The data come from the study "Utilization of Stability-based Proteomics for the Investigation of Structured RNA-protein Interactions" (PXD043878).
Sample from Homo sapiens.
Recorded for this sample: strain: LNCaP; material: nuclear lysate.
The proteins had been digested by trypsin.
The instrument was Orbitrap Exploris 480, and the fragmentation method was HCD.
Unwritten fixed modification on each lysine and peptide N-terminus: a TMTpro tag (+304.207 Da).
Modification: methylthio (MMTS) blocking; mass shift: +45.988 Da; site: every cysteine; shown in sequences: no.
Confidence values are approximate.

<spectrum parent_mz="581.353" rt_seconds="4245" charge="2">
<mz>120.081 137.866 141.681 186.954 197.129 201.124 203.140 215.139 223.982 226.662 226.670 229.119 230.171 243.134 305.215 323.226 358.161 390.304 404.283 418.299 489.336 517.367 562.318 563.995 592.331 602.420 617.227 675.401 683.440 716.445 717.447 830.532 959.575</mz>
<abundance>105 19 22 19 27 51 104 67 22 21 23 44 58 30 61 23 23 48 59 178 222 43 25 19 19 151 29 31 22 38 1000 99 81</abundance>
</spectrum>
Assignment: LALDIEIA
Confidence: more likely than not, 75%
Alternative assignments: LALDLEIA (less likely, 25%)
I/L variants: identical fragment masses.
Neutral mass: 1160.691 Da
Peak assignments, assuming the first: int(LD-CO) (201.124), y2 (203.140), int(IE-CO) (215.139), int(LD) (229.119), int(IE) (243.134), whole tag (305.215), int(DIE) (358.161), a1 (390.304), b1 (418.299), b2 (489.336), b3 (602.420), b4 (717.447), b5 (830.532), b6 (959.575)